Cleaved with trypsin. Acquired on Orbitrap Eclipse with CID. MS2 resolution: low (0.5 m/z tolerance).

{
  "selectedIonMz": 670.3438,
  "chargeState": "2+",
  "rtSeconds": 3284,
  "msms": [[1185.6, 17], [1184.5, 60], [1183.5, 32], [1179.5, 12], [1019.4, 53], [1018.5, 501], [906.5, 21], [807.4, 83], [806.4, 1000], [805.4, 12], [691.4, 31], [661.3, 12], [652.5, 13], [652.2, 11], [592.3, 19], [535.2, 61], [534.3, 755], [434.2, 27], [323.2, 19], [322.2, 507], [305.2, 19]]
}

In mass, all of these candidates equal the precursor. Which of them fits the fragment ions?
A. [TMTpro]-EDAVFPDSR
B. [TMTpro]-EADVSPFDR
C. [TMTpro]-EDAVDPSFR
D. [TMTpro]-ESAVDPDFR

Answer: D
The b and y ion matches total 2 for A, 4 for B, 4 for C and 8 for D.

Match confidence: 99%
Annotation: 305.2 y2-NH3, 322.2 y2, 434.2 b1, 534.3 y4, 535.2 y4 13C, 592.3 b3, 691.4 b4, 806.4 b5, 807.4 b5 13C, 906.5 y8, 1018.5 b7, 1019.4 b7 13C